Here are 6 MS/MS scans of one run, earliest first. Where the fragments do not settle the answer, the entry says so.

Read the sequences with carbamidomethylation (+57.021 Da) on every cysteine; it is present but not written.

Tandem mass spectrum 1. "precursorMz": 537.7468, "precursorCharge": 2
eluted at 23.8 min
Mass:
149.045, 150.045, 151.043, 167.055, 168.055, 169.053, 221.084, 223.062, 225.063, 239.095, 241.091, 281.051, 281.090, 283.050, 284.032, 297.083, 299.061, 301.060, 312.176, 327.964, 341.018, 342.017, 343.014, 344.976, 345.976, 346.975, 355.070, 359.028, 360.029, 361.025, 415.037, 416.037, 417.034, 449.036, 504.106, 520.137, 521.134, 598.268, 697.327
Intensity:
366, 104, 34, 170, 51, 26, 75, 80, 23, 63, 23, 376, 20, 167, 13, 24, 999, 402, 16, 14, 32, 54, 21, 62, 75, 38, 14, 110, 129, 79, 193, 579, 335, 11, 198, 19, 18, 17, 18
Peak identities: y2 (312.176) | y5 (598.268) | y6 (697.327)
Peptide: VMM[+15.9949]VNGDHR
Est. probability: 80%
Next best: VM[+15.9949]MVNGDHR (10%)
The site of the modification is ambiguous.

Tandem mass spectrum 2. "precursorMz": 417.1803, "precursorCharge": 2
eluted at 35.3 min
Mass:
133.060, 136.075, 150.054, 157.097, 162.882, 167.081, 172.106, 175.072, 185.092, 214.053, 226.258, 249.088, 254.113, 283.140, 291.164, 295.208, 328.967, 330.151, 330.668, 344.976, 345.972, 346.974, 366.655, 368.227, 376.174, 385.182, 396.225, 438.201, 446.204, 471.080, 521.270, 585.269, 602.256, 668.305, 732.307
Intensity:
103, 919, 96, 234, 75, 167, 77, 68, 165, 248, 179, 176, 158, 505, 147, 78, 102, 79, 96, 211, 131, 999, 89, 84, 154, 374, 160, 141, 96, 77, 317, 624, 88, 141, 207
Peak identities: b2-CH4SO (185.092) | b2 (249.088) | y3 (291.164) | y6++ (366.655) | parent-CH4SO++ (385.182) | y4 (438.201) | y5-CH4SO (521.270) | y5 (585.269) | y6-CH4SO (668.305) | y6 (732.307)
Peptide: TM[+15.9949]FM[+15.9949]SGK
Est. probability: 99%
Mods: oxidation on M2 and oxidation on M4
Elemental formula: C34H56N8O12S2
Precursor error: +0.2 ppm
Residues the ladder does not order: S5-K7

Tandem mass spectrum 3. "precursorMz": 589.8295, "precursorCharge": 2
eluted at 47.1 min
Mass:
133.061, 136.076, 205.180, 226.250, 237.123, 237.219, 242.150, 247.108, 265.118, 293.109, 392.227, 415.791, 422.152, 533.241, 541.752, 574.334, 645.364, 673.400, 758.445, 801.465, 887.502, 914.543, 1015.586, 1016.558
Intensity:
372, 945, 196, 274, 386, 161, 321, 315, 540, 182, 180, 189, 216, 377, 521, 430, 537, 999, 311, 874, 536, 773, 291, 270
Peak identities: Y immonium (136.076) | a2 (237.123) | internal LQ (242.150) | b2-H2O (247.108) | b2 (265.118) | y7-H2O++ (392.227) | y5 (574.334) | y6 (673.400) | y7 (801.465) | y8 (914.543) | y9 (1015.586)
Peptide: YTLQVNTIAR
Est. probability: 99%
Mods: none
Elemental formula: C52H87N15O16
Precursor error: -0.9 ppm
Residues the ladder does not order: N6-R10

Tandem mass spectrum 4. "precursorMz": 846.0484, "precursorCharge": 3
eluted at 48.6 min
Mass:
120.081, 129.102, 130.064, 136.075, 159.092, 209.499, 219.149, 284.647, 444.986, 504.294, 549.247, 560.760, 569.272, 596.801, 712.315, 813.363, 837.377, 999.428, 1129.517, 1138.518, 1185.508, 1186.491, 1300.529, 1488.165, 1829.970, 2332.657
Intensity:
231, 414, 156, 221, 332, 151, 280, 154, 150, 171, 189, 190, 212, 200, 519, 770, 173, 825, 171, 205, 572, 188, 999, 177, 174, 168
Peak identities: F immonium (120.081) | y1-H2O (129.102) | Y immonium (136.075) | W immonium (159.092) | a2 (219.149) | y5 (549.247) | b10-NH3++ (560.760) | b10++ (569.272) | y6 (712.315) | y7 (813.363) | y8 (999.428) | y10 (1185.508) | b21-H2O++ (1186.491) | y11 (1300.529)
Peptide: VFKQYANDNGVDGEWTYDDATK
Est. probability: 90%
Mods: none
Elemental formula: C112H158N28O40
Precursor error: +1.7 ppm
Residues the ladder does not order: V1-G10, G13-E14, D18-K22

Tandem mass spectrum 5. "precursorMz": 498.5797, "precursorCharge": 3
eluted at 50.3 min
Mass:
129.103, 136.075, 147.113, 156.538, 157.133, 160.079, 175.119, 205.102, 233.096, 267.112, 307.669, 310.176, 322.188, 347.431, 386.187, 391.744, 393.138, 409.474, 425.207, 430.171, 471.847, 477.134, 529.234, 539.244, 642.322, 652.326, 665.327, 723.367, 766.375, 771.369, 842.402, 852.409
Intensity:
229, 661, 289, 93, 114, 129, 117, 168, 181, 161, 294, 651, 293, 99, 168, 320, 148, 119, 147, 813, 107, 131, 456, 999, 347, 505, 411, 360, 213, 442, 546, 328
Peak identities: y1-H2O (129.103) | Y immonium (136.075) | y1 (147.113) | y2 (310.176) | b6++ (386.187) | internal NDY (393.138) | y3 (425.207) | b3 (430.171) | b4 (529.234) | y4 (539.244) | b5 (642.322) | y5 (652.326) | y6 (723.367) | b6 (771.369) | b7 (842.402) | y7 (852.409)
Peptide: YEHVLEALNDYK
Est. probability: 99%
Mods: none
Elemental formula: C68H100N16O22
Precursor error: -1.7 ppm
Residues the ladder does not order: Y1-H3

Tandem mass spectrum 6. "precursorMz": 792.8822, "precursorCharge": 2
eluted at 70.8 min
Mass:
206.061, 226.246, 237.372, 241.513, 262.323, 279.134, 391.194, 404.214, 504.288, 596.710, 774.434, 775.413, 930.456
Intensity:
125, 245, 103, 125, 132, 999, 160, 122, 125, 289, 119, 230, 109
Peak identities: y2 (279.134) | b3 (391.194) | b4 (504.288)
Peptide: VQYLVEWEGTTPY
Est. probability: 90%
Mods: none
Elemental formula: C75H105N15O23
Precursor error: -0.6 ppm
Residues the ladder does not order: V1-Y3, V5-T11, P12-Y13

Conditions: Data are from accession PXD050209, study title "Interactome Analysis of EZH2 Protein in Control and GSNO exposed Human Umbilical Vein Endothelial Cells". Sampled organism(s): Homo sapiens. Experimental condition: strain: HUVEC; material: endothelial cell lysate; extract: EZH2 immunoprecipitate; treatment: GSNO; dose: 100 µM. For digestion, trypsin was used. Fragmentation was carried out by HCD, with Orbitrap Exploris 240 as the instrument.